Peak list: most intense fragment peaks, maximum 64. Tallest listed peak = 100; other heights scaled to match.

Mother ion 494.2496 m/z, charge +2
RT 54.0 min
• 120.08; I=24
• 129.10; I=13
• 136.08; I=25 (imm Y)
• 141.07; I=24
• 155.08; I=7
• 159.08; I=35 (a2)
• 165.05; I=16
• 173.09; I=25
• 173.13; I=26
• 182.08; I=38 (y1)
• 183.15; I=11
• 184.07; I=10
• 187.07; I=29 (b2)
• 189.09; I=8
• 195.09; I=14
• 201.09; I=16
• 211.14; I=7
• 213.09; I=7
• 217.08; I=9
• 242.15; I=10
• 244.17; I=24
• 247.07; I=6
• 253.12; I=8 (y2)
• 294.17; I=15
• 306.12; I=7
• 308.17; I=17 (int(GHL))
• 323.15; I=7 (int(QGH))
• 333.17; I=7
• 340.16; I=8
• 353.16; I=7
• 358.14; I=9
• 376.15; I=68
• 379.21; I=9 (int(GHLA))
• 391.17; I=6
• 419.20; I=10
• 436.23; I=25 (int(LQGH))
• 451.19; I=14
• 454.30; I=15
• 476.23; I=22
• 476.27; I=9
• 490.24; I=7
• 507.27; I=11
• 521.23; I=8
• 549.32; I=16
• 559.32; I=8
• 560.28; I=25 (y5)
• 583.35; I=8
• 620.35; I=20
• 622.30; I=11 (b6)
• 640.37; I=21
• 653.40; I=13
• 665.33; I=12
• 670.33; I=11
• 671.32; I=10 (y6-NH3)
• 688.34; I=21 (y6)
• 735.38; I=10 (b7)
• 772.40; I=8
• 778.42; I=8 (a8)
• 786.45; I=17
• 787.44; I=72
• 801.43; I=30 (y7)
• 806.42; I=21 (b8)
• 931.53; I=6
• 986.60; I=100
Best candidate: GELQGHLAY
Match confidence: near certain
PTMs: none
Theoretical neutral mass: 986.4821 Da
Mass error: +2.5 ppm
Intensity explained: 29%
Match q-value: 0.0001
From protein: Nuclear factor 1 C-type (NFIC, P08651)
Taxon: Homo sapiens
Order not fixed by the main ion series: G1-E2, G5-H6

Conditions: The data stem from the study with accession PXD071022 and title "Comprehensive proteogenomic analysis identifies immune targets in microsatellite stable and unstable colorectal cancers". Sample from Homo sapiens. Experimental condition: material: primary tumor tissue (sigmoid colon); clinical group: colon adenocarcinoma; extract: HLA class I peptides (W6/32 immunoprecipitation). No protease was added before measurement. The instrument was Orbitrap Ascend.